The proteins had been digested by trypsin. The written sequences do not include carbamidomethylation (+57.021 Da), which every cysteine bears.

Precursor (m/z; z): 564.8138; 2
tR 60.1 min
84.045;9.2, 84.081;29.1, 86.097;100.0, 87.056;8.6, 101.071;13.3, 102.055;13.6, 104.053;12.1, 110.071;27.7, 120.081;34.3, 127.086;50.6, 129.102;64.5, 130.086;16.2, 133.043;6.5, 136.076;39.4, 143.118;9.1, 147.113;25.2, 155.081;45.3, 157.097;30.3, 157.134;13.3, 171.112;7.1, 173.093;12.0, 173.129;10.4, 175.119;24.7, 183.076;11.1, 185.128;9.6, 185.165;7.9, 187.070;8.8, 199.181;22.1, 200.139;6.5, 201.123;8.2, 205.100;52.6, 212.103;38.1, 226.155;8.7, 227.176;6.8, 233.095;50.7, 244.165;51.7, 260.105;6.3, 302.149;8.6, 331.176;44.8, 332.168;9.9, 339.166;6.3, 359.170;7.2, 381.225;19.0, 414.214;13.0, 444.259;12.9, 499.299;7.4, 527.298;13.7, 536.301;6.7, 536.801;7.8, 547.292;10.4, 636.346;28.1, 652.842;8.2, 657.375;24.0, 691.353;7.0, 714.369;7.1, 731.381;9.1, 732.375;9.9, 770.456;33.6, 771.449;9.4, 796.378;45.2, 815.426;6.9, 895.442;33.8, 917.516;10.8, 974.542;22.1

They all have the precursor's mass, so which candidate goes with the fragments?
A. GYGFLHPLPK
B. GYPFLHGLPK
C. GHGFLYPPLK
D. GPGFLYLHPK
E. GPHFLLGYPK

The answer is D. Looking at matched b and y ions, we get 3 for A, 3 for B, 2 for C, 11 for D and 5 for E.

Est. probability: 99%
Fragment annotation: 84.081 -> K-NH3 immonium; 86.097 -> L/I immonium; 110.071 -> H immonium; 120.081 -> F immonium; 127.086 -> a2; 129.102 -> y1-H2O; 130.086 -> y1-NH3; 136.076 -> Y immonium; 147.113 -> y1; 155.081 -> b2; 212.103 -> b3; 226.155 -> y2-H2O; 244.165 -> y2; 302.149 -> internal PGF; 331.176 -> a4; 359.170 -> b4; 381.225 -> y3; 414.214 -> internal YLH; 527.298 -> internal LYLH; 536.301 -> y9++; 536.801 -> y9++ iso1; 657.375 -> y5; 770.456 -> y6; 917.516 -> y7; 974.542 -> y8